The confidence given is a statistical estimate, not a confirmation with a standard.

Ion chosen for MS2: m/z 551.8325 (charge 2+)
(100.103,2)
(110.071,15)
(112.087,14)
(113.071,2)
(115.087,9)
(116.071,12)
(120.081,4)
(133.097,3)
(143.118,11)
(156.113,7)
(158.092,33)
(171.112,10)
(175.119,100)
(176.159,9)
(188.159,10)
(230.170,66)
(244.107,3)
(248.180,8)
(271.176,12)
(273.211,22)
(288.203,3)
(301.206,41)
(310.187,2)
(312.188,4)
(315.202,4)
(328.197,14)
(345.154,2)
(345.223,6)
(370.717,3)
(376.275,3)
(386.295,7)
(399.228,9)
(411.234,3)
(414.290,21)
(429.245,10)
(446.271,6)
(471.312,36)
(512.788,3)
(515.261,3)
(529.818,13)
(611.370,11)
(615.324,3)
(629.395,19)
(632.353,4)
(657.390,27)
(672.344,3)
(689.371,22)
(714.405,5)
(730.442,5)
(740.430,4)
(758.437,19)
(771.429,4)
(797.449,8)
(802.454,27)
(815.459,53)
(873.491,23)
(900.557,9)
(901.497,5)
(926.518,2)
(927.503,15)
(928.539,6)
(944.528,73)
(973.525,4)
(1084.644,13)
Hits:
1. (tmt)-ALGWTGLR [0.99]
PTMs: a TMT 6/10/11-plex tag on the N-terminus; Formula: C48[13C]4H84N13[15N]O12; Calculated mass: 1101.6498 Da; Mass error: +0.6 ppm; Matched intensity: 68%; Backbone bonds with an ion: 7 of 7; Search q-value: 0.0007; From protein: Thyroglobulin type-1 domain-containing protein (NEMVEDRAFT_v1g107313, A7S7C3); Location: 133-140
Annotated peaks: 175.119 -> y(1); 288.203 -> y(2); 345.223 -> y(3); 446.271 -> y(4); 632.353 -> y(5); 689.371 -> y(6); 802.454 -> y(7); 301.206 -> b(1); 414.290 -> b(2); 471.312 -> b(3); 657.390 -> b(4); 758.437 -> b(5); 815.459 -> b(6); 928.539 -> b(7); 158.092 -> y(1)-NH3; 271.176 -> y(2)-NH3; 328.197 -> y(3)-NH3; 429.245 -> y(4)-NH3; 615.324 -> y(5)-NH3; 672.344 -> y(6)-NH3; 740.430 -> b(5)-H2O; 797.449 -> b(6)-H2O; 273.211 -> a(1); 386.295 -> a(2); 629.395 -> a(4); 730.442 -> a(5); 143.118 -> LG-CO internal; 171.112 -> LG internal; 244.107 -> GW internal; 345.154 -> GWT internal; 112.087 -> imm(R-NH3); 230.170 -> whole tag

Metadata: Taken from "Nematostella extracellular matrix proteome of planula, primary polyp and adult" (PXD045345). The sample originates from Nematostella vectensis. Sample details: material: decellularized mesoglea (extracellular matrix). Cleavage enzyme: trypsin. Spectrometer: Q Exactive.